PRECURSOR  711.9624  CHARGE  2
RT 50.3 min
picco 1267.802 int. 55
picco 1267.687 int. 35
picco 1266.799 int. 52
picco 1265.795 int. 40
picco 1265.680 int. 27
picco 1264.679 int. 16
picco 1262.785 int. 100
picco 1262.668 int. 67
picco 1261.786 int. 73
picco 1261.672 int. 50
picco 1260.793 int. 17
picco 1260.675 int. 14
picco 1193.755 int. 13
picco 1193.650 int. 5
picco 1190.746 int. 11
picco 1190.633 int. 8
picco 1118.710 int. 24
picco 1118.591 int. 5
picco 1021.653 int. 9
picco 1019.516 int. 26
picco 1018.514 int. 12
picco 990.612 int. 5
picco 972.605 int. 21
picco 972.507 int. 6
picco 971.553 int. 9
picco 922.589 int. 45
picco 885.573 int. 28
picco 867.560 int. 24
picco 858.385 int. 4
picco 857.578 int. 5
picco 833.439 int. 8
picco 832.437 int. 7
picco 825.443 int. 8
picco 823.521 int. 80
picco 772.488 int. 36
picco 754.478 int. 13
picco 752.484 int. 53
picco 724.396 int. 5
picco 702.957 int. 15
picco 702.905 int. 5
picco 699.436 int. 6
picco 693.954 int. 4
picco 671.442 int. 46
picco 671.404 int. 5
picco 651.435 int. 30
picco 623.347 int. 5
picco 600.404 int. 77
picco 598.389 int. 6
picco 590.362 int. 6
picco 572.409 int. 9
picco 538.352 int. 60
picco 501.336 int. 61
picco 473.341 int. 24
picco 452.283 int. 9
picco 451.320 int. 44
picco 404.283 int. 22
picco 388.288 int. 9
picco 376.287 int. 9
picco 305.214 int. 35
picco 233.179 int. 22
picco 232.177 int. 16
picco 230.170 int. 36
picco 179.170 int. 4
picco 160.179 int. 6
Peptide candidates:
1. (tmtpro)-PVVATISK(tmtpro), probability 99%
PTMs: a TMTpro tag on the N-terminus and a TMTpro tag on K8 | Calculated monoisotopic mass: 1421.9103 Da | Error: -0.0 ppm | Share of listed intensity explained: 45% | Backbone bonds with an ion: 7 of 7 | Neutral mass: 1421.910 Da
Identified fragments: 451.32 is y1, 538.35 is y2, 651.44 is y3, 752.48 is y4, 823.52 is y5, 922.59 is y6, 1021.65 is y7, 501.34 is b2, 600.40 is b3, 671.44 is b4, 772.49 is b5, 885.57 is b6, 972.61 is b7, 754.48 is b5-H2O, 867.56 is b6-H2O, 473.34 is a2, 572.41 is a3, 857.58 is a6, 702.96 is precursor-H2O^2+, 305.21 is whole tag

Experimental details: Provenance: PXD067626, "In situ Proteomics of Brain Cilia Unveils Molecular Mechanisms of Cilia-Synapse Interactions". The material is from Mus musculus. The enzyme used for digestion was trypsin. Fragmentation used: HCD.